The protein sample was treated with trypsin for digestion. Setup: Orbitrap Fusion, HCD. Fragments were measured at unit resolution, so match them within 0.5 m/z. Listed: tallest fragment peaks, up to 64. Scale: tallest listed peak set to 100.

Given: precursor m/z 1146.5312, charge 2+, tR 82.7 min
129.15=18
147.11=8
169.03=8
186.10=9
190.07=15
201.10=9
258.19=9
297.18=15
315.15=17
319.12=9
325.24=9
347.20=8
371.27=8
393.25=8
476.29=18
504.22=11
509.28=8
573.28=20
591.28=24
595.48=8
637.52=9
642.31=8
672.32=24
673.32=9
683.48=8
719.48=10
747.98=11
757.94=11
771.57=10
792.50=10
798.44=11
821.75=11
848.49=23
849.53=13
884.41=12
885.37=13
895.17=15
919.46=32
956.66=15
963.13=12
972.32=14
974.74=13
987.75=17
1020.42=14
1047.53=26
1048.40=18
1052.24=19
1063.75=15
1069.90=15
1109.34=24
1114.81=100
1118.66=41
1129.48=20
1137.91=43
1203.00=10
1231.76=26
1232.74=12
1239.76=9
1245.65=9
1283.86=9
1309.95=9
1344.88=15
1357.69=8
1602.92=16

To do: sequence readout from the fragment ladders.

The precursor ion (m/z 1146.5312, charge 2+) has a neutral mass of 2291.048 Da.

Reading from the C-terminal end, the y series starts at water plus a proton (19.018):
y1 147.11: +128.09 = K/Q
y3 347.20: +200.09 = a gap that may be A + E, or C + P, or L/I + S, or T + V (this step gives no order)
y4 476.29: +129.09 = E
y6 719.48: +243.19 = a gap that may be D + K/Q, or E + N, or G + W, or R + S (this step gives no order)
y7 848.49: +129.01 = E
y8 919.46: +70.97 = A
y9 1047.53: +128.07 = K/Q
y10 1118.66: +71.13 = A
y11 1231.76: +113.10 = L/I
y12 1344.88: +113.12 = L/I
y14 1602.92: +258.04 = possibly E + E
From the last y ion up to MH+: 689.14 = a gap that this step does not resolve

For the b series, read from the N-terminus and start from a proton (1.007):
b? 190.07: +189.06 = a gap that this step does not resolve
b? 319.12: +129.05 = E
b? 504.22: +185.10 = a gap that may be A + N, or G + K/Q (this step gives no order)
b? 1245.65: +741.43 = a gap that this step does not resolve

Joining the ladders at b 504.22 and y 1602.92: 185.92 = a gap that may be W, or A + D, or E + G, or S + V (this step gives no order)

Partial sequence: <189.06>E<185.10><185.92><258.04>LLA(K/Q)AE<243.19>E<200.09>(K/Q). Any L could be I.

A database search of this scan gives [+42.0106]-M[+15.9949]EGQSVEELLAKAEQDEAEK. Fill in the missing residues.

189.06: [+42.0106]-M[+15.9949], 189.046 by calculation
185.10: GQ, 185.080 by calculation
185.92: SV, 186.100 by calculation
258.04: EE, 258.085 by calculation
243.19: QD, 243.086 by calculation
200.09: AE, 200.080 by calculation
The whole peptide comes to 2291.047 Da, against 2291.048 measured.

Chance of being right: 99%
Identified fragments: 147.11 y1, 347.20 y3, 476.29 y4, 719.48 y6, 848.49 y7, 919.46 y8, 1047.53 y9, 1118.66 y10, 1231.76 y11, 1344.88 y12, 1602.92 y14, 895.17 y16^2, 987.75 y18^2, 1052.24 y19^2, 190.07 b1, 319.12 b2, 504.22 b4, 1245.65 b11, 129.15 y1-H2O, 258.19 y2-H2O, 672.32 b6-H2O, 573.28 b5-H2O or y5-H2O, 591.28 b5 or y5, 1137.91 precursor-H2O^2, 849.53 y7+i, 1048.40 y9+i, 1232.74 y11+i